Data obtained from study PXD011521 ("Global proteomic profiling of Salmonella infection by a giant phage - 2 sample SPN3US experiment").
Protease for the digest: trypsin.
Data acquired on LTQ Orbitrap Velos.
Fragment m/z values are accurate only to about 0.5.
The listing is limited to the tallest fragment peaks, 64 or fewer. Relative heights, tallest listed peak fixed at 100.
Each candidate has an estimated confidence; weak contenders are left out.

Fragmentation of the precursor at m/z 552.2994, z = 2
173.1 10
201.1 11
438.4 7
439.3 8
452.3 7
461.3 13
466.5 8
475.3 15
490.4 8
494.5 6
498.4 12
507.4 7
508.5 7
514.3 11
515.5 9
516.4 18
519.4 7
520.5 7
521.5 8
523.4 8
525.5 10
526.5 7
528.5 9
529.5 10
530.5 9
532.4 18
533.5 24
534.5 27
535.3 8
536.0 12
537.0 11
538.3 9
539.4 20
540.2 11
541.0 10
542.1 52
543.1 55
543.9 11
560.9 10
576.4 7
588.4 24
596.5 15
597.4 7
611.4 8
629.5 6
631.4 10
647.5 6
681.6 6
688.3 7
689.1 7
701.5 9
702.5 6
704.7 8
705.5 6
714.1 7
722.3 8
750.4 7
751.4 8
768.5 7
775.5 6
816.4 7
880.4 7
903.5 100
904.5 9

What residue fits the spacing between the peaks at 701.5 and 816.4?
Subtraction gives 114.9, which matches the residue mass of aspartate (D) (115.0).

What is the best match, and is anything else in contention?
* TVSDILDNVK (confident, 99%)

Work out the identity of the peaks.
mz,ion
475.3,y(4)
588.4,y(5)
701.5,y(6)
816.4,y(7)
903.5,y(8)
452.3,y(8) 2+
201.1,b(2)
629.5,b(6)
611.4,b(6)-H2O
173.1,a(2)
543.1,precursor-H2O 2+
904.5,y(8) 13C

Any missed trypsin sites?
No site was missed.